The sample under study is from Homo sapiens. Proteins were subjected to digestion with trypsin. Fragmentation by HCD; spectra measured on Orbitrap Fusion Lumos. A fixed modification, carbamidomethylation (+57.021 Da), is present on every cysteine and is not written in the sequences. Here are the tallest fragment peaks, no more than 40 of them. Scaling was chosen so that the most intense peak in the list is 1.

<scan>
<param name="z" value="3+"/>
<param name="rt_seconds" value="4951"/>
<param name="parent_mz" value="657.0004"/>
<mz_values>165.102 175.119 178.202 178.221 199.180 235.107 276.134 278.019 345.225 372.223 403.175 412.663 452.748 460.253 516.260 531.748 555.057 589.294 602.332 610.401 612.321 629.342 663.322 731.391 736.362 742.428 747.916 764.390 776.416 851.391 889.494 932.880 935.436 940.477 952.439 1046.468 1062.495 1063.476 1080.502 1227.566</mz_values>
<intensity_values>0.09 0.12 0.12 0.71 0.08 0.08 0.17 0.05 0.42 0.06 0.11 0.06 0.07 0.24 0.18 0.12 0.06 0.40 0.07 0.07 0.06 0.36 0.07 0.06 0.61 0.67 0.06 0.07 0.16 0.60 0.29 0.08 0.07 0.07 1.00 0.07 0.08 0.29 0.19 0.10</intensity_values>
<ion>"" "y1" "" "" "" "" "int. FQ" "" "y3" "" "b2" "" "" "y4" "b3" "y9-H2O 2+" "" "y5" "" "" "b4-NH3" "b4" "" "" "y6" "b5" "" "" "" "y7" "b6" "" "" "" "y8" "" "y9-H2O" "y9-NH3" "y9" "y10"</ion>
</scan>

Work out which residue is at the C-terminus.
R (arginine).

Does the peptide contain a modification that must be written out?
Yes. Modification list: a diglycine remnant of ubiquitin on K2.

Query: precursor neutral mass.
1967.979 Da, from (m/z − 1.00728) × 3.

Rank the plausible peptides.
CK(gg)ILIFQTDFEDGIR
Probability correct: 0.99

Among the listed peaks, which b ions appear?
b2, b3, b4, b5 and b6.

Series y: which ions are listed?
y1, y3, y4, y5, y6, y7, y8, y9 and y10.

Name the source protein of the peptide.
E3 ubiquitin-protein ligase RNF213 (RNF213, Q63HN8), residues 3372 to 3386.

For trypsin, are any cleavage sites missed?
None were missed.